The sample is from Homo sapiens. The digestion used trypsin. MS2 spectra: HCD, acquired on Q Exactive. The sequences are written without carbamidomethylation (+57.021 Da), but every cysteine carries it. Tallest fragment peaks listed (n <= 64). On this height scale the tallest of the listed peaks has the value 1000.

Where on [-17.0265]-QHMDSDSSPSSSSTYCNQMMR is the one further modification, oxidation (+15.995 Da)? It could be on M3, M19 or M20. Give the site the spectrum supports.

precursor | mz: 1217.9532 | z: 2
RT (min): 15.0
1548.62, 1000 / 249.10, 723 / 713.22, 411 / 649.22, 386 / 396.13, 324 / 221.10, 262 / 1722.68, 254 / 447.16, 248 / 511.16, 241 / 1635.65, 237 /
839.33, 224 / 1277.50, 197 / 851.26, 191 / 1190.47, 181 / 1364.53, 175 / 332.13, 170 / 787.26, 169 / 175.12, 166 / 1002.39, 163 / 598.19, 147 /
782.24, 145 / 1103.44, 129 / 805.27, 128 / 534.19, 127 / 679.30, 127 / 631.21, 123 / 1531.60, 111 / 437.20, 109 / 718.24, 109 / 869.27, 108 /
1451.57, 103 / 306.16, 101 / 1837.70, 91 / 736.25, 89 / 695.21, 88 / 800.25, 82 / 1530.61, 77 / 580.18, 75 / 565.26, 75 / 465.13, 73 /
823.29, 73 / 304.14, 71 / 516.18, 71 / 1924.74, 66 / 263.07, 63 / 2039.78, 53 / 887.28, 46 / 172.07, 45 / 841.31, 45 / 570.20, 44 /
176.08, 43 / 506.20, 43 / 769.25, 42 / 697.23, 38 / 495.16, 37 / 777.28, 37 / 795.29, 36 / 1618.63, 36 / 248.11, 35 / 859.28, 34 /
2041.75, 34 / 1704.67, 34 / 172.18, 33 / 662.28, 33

With the modification at M3, the peptide reads [-17.0265]-QHM[+15.9949]DSDSSPSSSSTYCNQMMR. The modification must be on M3, not on M19, to fit b3 at 396.13, b6 at 713.22 and y13 at 1548.62. The evidence from b3 at 396.13, b6 at 713.22 and y13 at 1548.62 fits M3 and not M20.

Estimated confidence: 99%
Fragment ions: y1 = 175.12, y2 = 306.16, y3 = 437.20, y4 = 565.26, y5 = 679.30, y6 = 839.33, y7 = 1002.39, y8 = 1103.44, y9 = 1190.47, y10 = 1277.50, y11 = 1364.53, y12 = 1451.57, y13 = 1548.62, y14 = 1635.65, y15 = 1722.68, y16 = 1837.70, y17 = 1924.74, y18 = 2039.78, b2 = 249.10, b3 = 396.13, b4 = 511.16, b5 = 598.19, b6 = 713.22, b7 = 800.25, b8 = 887.28, y5-NH3 = 662.28, y13-H2O = 1530.61, y13-NH3 = 1531.60, y14-NH3 = 1618.63, y15-H2O = 1704.67, b3-CH4SO = 332.13, b4-CH4SO = 447.16, b5-CH4SO = 534.19, b5-H2O = 580.18, b6-CH4SO = 649.22, b6-H2O = 695.21, b7-CH4SO = 736.25, b7-H2O = 782.24, b8-CH4SO = 823.29, b8-H2O = 869.27, a2 = 221.10, a5 = 570.20, a8 = 859.28, internal M[+15.9949]D = 263.07, internal M[+15.9949]DSD = 465.13